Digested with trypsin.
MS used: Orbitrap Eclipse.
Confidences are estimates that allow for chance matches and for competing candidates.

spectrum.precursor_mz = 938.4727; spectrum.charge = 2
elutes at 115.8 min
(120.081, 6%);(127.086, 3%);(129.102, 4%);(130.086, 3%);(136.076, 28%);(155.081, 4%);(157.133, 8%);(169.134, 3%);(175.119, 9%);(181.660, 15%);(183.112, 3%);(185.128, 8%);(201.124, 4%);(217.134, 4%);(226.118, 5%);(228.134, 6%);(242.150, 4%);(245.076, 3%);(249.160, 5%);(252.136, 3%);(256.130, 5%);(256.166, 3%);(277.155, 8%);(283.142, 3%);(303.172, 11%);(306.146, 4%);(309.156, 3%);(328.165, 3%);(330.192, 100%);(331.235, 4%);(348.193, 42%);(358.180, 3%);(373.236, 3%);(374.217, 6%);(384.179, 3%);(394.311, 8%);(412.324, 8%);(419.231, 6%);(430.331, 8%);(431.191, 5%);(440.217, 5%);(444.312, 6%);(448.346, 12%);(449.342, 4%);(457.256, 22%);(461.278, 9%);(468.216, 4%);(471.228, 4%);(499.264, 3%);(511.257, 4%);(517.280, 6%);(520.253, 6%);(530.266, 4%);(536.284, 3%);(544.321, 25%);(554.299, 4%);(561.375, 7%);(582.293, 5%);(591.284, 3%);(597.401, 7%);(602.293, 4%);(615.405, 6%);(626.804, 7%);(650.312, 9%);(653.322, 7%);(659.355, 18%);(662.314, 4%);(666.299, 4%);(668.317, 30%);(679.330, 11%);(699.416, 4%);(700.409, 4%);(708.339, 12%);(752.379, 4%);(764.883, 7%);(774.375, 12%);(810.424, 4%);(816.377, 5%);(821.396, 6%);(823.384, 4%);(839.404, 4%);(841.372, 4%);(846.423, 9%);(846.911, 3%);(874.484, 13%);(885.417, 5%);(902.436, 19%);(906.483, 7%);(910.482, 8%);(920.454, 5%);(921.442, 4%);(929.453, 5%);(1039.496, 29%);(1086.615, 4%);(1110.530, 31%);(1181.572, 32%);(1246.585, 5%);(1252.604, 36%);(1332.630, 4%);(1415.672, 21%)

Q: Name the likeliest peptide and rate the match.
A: ALYLYAAAHQDDAVAQR 0.99

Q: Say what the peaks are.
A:
136.076: Y immonium
157.133: a2
175.119: y1
185.128: b2
242.150: AVA internal
249.160: LY-28 internal
277.155: LY internal
306.146: YAA internal
348.193: b3
374.217: y3
419.231: LYAA internal
440.217: YLY internal
461.278: b4
511.257: YLYA internal
520.253: y9^2
544.321: y5
582.293: y11-18^2
591.284: y11^2
626.804: y12^2
659.355: y6
708.339: y13^2
764.883: y14^2
774.375: y7
846.423: y15^2
885.417: y8-17
902.436: y8
1039.496: y9
1110.530: y10
1181.572: y11
1252.604: y12
1332.630: b12
1415.672: y13

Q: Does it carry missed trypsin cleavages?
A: Missed cleavages: none.

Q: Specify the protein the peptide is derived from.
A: Broad-specificity linear acyl-CoA dehydrogenase FadE5 (fadE15, O53158), residues 367 to 383.

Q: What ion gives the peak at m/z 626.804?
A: m/z 626.804: y12^2, the last 12 residues (AAAHQDDAVAQR), charge 2+.